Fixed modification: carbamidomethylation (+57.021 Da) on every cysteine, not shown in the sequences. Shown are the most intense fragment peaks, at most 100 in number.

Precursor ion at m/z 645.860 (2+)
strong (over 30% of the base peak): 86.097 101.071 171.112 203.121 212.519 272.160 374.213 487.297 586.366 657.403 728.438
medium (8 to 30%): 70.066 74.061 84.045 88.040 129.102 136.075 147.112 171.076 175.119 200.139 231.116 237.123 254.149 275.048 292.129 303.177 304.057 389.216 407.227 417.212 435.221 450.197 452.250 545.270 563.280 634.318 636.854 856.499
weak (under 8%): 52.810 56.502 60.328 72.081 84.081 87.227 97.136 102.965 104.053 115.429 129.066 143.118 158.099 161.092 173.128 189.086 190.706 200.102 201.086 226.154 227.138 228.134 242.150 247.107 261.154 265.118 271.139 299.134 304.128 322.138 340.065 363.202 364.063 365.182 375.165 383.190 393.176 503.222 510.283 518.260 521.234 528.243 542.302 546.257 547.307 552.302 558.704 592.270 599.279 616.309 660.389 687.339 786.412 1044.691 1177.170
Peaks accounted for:
mz,ion
175.12,y1 +R
303.18,y2 +Q
374.21,y3 +A
487.30,y4 +L
586.37,y5 +V
657.40,y6 +A
728.44,y7 +A
856.50,y8 +Q
510.28,y9(2+) +Y
171.11,b2 +IG
272.16,b3 +T
435.22,b4 +Y
563.28,b5 +Q
634.32,b6 +A
254.15,b3-H2O
417.21,b4-H2O
545.27,b5-H2O
546.26,b5-NH3
616.31,b6-H2O
687.34,b7-H2O
786.41,b8-H2O
143.12,a2
407.23,a4
636.85,parent-H2O(2+)
200.10,QA internal
237.12,TY-CO internal
242.15,AAV internal
247.11,TY-H2O internal
265.12,TY internal
271.14,QAA internal
292.13,YQ internal
304.13,GTY-H2O internal
322.14,GTY internal
375.17,TYQ-H2O internal
393.18,TYQ internal
450.20,GTYQ internal
72.08,V immonium
74.06,T immonium
84.05,Q-NH3 immonium
86.10,L/I immonium
101.07,Q immonium
136.08,Y immonium
Assignment: IGTYQAAVLAQR
Confidence: 99%
Mods: none
Molecular formula: C57H95N17O17
Calculated monoisotopic mass: 1289.7092 Da
Explained intensity: 64%
Bonds covered: 10 of 11
Protein: Methylthioribose-1-phosphate isomerase (MRI1, J9VTX2)
Location: 277-288
Residues whose order the peaks leave open: I1-G2

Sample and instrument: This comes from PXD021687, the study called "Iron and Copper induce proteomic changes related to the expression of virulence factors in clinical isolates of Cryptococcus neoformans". Species: Cryptococcus neoformans VNI. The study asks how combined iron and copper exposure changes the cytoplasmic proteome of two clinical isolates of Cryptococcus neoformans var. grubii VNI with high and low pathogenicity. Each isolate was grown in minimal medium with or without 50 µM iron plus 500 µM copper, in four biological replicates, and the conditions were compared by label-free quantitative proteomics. Sample conditions: strain: clinical isolate 2807 (VNI); material: cytoplasmic protein extract of yeast cells; medium: minimal medium. The proteins were cleaved with trypsin. Data were collected on Q Exactive HF.